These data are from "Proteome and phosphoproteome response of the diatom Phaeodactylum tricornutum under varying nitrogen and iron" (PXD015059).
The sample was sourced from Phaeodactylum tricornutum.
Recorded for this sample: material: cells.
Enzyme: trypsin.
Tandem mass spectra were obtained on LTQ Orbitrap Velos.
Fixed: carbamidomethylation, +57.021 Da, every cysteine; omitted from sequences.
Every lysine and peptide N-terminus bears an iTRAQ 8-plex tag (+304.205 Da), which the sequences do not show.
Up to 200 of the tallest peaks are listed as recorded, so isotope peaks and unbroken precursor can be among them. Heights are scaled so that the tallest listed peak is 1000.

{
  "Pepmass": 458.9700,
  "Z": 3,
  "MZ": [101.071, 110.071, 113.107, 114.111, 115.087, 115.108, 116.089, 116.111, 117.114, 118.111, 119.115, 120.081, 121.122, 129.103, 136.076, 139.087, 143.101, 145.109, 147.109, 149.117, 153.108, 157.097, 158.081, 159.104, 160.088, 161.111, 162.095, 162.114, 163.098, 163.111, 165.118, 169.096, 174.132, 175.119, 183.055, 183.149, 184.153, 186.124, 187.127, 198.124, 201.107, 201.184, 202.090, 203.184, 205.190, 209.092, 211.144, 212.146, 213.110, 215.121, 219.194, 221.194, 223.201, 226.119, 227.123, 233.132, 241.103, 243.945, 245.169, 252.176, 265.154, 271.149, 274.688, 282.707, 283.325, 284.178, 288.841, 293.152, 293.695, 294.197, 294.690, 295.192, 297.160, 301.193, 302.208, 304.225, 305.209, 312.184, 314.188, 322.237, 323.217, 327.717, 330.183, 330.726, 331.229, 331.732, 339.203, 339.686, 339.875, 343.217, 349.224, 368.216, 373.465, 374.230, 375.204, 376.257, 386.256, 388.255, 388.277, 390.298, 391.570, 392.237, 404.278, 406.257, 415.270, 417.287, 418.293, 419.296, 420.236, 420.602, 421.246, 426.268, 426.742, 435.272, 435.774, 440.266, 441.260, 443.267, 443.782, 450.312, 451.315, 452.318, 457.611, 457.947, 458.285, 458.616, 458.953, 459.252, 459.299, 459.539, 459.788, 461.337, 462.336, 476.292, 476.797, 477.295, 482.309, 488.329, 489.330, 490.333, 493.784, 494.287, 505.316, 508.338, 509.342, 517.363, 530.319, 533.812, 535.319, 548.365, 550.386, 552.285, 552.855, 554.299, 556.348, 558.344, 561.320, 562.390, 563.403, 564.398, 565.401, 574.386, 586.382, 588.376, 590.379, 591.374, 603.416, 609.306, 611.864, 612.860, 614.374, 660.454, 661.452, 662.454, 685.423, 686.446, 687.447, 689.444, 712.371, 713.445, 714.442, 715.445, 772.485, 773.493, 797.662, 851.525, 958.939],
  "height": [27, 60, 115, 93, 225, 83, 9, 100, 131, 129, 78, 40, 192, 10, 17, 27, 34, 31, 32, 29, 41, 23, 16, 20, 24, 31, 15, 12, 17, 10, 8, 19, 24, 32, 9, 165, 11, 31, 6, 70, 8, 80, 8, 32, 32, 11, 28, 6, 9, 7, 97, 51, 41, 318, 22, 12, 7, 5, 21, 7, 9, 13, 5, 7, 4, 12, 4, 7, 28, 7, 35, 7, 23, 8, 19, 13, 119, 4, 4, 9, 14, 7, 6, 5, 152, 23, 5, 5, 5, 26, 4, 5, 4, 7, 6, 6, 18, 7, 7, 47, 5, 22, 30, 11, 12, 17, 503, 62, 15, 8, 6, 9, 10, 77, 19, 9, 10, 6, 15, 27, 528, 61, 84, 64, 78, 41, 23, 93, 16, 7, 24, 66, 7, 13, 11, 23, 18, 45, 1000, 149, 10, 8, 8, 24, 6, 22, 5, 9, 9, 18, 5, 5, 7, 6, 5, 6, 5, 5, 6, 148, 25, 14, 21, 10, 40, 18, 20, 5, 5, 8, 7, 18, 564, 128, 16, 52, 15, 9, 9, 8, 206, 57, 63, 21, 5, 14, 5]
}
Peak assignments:
101.07 → imm(Q)
113.11 → reporter ion
114.11 → reporter ion
115.11 → reporter ion
116.11 → reporter ion
117.11 → reporter ion
118.11 → reporter ion
119.12 → reporter ion
121.12 → reporter ion
169.10 → internal AP
183.15 → internal PI-CO
184.15 → internal PI-CO isotope
198.12 → internal PQ-CO
211.14 → internal PI
212.15 → internal PI isotope
226.12 → internal PQ
227.12 → internal PQ isotope
305.21 → intact tag
331.23 → y3^2
331.73 → y3^2 isotope
339.20 → internal QPI
390.30 → a1
418.29 → b1
419.30 → b1 isotope
435.27 → y5-NH3^2
435.77 → y5-NH3^2 isotope
443.78 → y5^2
451.32 → y1
452.32 → y1 isotope
461.34 → a2
462.34 → a2 isotope
489.33 → b2
490.33 → b2 isotope
564.40 → y2
565.40 → y2 isotope
586.38 → b3
661.45 → y3
662.45 → y3 isotope
686.45 → a4
687.45 → a4 isotope
714.44 → b4
715.45 → b4 isotope
772.49 → y4-NH3
773.49 → y4-NH3 isotope
Possible peptides:
1) LAPQPIK, almost certain, 99%
PTMs: only the fixed ones
Elemental formula: C50[13C]14H111N15[15N]2O15
Calculated mass: 1373.8856 Da
Error: +1.9 ppm
Intensity explained: 68%
Bond coverage: 6 of 6
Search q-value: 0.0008
Source protein: S1 motif domain-containing protein (PTTT1_LOCUS52902, A0A8J9X8M4)
Position in protein: 196-202
Organism: Phaeodactylum tricornutum
Observed mass: 1373.888 Da
Residues the ladder does not order: none